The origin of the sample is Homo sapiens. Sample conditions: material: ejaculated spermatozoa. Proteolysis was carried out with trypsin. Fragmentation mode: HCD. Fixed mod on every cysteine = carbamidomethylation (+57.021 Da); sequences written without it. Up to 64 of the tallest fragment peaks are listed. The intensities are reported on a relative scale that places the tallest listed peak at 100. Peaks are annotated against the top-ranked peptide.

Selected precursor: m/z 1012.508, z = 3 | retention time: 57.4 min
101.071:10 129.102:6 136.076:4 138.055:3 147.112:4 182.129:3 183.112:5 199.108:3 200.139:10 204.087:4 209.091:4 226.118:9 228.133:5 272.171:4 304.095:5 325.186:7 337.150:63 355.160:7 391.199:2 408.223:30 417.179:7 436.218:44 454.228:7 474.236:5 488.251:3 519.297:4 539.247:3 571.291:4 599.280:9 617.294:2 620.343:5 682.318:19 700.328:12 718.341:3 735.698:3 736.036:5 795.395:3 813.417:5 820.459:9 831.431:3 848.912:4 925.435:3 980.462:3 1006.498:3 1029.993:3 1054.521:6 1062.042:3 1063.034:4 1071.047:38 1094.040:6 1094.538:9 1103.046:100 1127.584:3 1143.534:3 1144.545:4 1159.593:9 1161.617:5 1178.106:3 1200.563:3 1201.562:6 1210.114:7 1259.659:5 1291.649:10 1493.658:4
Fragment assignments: 101.071 immonium Q, 129.102 y1-H2O, 136.076 immonium Y, 147.112 y1, 199.108 a2, 200.139 int(QV-CO), 209.091 b2-H2O, 226.118 int(PQ), 228.133 int(QV), 325.186 int(PQV), 337.150 b3-H2O, 355.160 b3, 391.199 int(QVY), 436.218 b4-H2O, 454.228 b4, 474.236 int(TCLV), 488.251 int(PQVY), 519.297 y4, 539.247 int(PPSQE), 599.280 b5-H2O, 617.294 b5, 620.343 y5, 700.328 b6-H2O, 718.341 b6, 813.417 b7-H2O, 820.459 y7, 831.431 b7, 1006.498 prec-H2O^3, 1054.521 y18^2, 1071.047 y19-CH4SO^2, 1094.040 y19-H2O^2, 1094.538 b10-H2O, 1103.046 y19^2, 1127.584 y20-CH4SO^2, 1143.534 b20-NH3^2, 1159.593 y20^2, 1161.617 y10, 1210.114 y21^2, 1291.649 y22^2
Ranked matches: {"EPQVYTLPPSQEEM[+15.9949]TKNQVSLTCLVK": "high"}
Formula: C131H215N33O45S2 | Calculated monoisotopic mass: 3034.4991 Da | Intensity explained: 76% | Backbone bonds with an ion: 11 of 25 | Source protein: Immunoglobulin heavy constant gamma 4 (IGHG4, P01861) | Observed mass: 3034.502 Da | Order taken from the database: E1-Q3, P9-K16, N17-V19, S20-L21, C23-V25